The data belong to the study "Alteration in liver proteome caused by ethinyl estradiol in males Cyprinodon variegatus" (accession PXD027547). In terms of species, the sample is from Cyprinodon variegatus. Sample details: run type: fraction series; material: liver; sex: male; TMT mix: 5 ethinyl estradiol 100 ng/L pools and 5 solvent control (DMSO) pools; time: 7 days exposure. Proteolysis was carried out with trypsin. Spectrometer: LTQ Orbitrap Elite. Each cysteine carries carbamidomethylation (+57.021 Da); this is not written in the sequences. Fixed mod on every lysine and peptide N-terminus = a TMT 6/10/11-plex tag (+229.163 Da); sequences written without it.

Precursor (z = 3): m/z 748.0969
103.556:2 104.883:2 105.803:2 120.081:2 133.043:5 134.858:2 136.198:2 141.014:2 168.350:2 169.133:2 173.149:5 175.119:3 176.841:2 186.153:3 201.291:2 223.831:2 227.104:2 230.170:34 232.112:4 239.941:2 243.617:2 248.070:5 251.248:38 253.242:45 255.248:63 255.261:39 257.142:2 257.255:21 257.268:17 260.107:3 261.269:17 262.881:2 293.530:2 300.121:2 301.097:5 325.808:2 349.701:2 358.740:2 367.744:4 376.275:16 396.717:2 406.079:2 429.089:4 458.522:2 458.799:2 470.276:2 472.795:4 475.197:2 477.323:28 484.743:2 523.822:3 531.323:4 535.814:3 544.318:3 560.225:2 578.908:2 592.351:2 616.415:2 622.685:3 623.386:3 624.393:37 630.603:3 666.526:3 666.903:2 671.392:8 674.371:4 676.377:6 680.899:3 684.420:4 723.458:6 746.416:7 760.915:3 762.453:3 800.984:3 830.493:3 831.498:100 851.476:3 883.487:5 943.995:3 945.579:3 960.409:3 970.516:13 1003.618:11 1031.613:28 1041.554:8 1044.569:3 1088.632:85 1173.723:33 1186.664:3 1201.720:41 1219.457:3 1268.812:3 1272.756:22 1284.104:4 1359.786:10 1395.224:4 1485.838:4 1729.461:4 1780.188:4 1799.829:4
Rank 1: KEDISGIASCVFTK, very high
Modified residues: only the fixed ones
Calculated mass: 2241.2647 Da
Precursor error: +1.8 ppm
Explained intensity: 55%
Bonds covered: 12 of 13
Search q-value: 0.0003
Source protein: LLGL scribble cell polarity complex component 1 (A0A3Q2G7E5)
Species: Cyprinodon variegatus
Precursor neutral mass: 2241.269 Da
Residues whose order the peaks leave open: K1-E2
Peak identities:
376.275 → y1
477.323 → y2
624.393 → y3
723.458 → y4
883.487 → y5
970.516 → y6
1041.554 → y7
358.740 → b2 2+
831.498 → b3
472.795 → b4 2+
1031.613 → b5
1088.632 → b6
1201.720 → b7
1272.756 → b8
1359.786 → b9
535.814 → b6-H2O 2+
592.351 → b7-H2O 2+
671.392 → b9-H2O 2+
1003.618 → a5
1173.723 → a7
232.112 → int. CV-CO
248.070 → int. SC
260.107 → int. CV
120.081 → F immonium
133.043 → C(cam) immonium
230.170 → cleaved tag